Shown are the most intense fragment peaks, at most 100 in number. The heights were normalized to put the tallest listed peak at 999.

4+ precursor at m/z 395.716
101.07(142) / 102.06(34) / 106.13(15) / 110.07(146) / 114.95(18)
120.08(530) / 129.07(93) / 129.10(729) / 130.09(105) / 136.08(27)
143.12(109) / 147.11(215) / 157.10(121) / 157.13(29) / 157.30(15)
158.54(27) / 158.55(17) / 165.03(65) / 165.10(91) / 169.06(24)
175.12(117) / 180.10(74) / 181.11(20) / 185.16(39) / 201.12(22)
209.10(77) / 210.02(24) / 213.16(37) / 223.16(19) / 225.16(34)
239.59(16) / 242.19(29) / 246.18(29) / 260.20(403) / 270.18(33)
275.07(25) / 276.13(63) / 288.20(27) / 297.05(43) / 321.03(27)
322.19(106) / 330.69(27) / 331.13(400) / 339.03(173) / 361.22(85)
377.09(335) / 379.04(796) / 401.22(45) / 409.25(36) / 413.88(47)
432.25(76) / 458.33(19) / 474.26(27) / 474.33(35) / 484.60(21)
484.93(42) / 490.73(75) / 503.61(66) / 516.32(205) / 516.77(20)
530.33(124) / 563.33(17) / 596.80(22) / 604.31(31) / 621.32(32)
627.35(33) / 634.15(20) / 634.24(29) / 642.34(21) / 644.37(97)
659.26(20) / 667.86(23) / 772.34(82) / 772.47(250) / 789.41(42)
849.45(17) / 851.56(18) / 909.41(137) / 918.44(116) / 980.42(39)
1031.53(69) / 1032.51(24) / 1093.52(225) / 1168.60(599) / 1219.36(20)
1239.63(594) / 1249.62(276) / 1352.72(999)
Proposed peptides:
1. AGVLAHLEEERDLK (prob. 99%)
Formula: C68H114N20O23
Calculated mass: 1578.8366 Da
Matched intensity: 45%
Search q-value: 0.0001
Precursor neutral mass: 1578.835 Da
Residues whose order the peaks leave open: E10-D12
Peak identities: 101.07 (a2), 102.06 (immonium E), 110.07 (immonium H), 129.07 (b2), 129.10 (y1-H2O), 130.09 (y1-NH3), 147.11 (y1), 242.19 (y2-H2O), 260.20 (y2), 270.18 (int GVL), 322.19 (int LAH), 330.69 (y5 2+), 413.88 (y10 3+), 484.60 (y12 3+), 503.61 (y13 3+), 667.86 (y11-H2O 2+), 789.41 (y6), 918.44 (y7), 1031.53 (y8), 1168.60 (y9), 1239.63 (y10), 1352.72 (y11)

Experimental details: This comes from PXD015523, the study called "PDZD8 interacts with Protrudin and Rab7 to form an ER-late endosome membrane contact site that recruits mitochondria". The specimen is from Homo sapiens. The study identifies interaction partners of the ER protein PDZD8 and of Protrudin (ZFYVE27) to characterise an ER–late endosome membrane contact site. Endogenous proteins were immunoprecipitated from crosslinked HCT116 cells with anti-PDZD8 or anti-Protrudin antibodies, or without antibody as control, in three biological replicates each, and analysed by label-free mass spectrometry. Recorded for this sample: strain: HCT116; material: cells; treatment: DSP crosslinking; extract: immunoprecipitation, on-bead tryptic digest. For digestion, trypsin was used. Instrument for these spectra: Q Exactive Plus. The software merged each recognised isotope cluster into one peak at charge 1.